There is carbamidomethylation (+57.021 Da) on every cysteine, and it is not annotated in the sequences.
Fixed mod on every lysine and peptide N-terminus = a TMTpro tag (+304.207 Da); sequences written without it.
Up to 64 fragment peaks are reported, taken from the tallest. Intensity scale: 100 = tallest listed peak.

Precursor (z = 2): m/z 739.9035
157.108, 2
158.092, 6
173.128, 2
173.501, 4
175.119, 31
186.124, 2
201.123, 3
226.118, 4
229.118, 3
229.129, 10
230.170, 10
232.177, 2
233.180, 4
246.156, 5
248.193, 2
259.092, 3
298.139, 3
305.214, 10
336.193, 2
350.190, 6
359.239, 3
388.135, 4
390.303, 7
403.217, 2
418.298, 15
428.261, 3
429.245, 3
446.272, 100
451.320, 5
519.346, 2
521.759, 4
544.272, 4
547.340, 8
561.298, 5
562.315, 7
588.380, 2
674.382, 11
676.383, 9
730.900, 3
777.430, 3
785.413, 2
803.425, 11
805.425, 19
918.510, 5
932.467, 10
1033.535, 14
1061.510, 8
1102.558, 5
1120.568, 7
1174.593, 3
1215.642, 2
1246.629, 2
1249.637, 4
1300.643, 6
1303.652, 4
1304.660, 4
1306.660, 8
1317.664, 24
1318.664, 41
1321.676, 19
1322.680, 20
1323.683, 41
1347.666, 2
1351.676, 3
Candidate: LEEEIDSLAR
Match confidence: 0.99
Mods: only the fixed ones
Formula: C57[13C]7H108N14[15N]2O23
Calculated mass: 1477.7949 Da
Mass error: -1.6 ppm
Intensity explained: 59%
Bond coverage: 9 of 9
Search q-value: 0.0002
From protein: Neural proliferation differentiation and control protein 1 (Npdc1, F7EWX9)
Taxon: Rattus norvegicus
Residues the ladder does not order: none
Identified fragments:
157.108, 2 y1-H2O
158.092, 6 y1-NH3
173.128, 2 internal-SL-CO
173.501, 4 ?
175.119, 31 y1
186.124, 2 ?
201.123, 3 internal-SL
226.118, 4 ?
229.118, 3 internal-ID
229.129, 10 y2-NH3
230.170, 10 ?
232.177, 2 ?
233.180, 4 ?
246.156, 5 y2
248.193, 2 ?
259.092, 3 internal-EE
298.139, 3 ?
305.214, 10 tag ion
336.193, 2 ?
350.190, 6 ?
359.239, 3 y3
388.135, 4 internal-EEE
390.303, 7 a1
403.217, 2 ?
418.298, 15 b1
428.261, 3 y4-H2O
429.245, 3 y4-NH3
446.272, 100 y4
451.320, 5 ?
519.346, 2 a2
521.759, 4 ?
544.272, 4 y5-NH3
547.340, 8 b2
561.298, 5 y5
562.315, 7 ?
588.380, 2 ?
674.382, 11 y6
676.383, 9 b3
730.900, 3 prec-H2O++
777.430, 3 a4
785.413, 2 y7-H2O
803.425, 11 y7
805.425, 19 b4
918.510, 5 b5
932.467, 10 y8
1033.535, 14 b6
1061.510, 8 y9
1102.558, 5 b7-H2O
1120.568, 7 b7
1174.593, 3 ?
1215.642, 2 b8-H2O
1246.629, 2 ?
1249.637, 4 ?
1300.643, 6 ?
1303.652, 4 ?
1304.660, 4 ?
1306.660, 8 ?
1317.664, 24 ?
1318.664, 41 ?
1321.676, 19 ?
1322.680, 20 ?
1323.683, 41 ?
1347.666, 2 ?
1351.676, 3 ?

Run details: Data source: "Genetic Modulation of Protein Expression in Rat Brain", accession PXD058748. Material from Rattus norvegicus was analysed. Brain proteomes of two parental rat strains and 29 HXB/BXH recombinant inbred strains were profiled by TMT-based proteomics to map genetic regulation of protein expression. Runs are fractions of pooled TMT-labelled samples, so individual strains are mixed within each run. The protease here was trypsin. Setup: Orbitrap Fusion, HCD.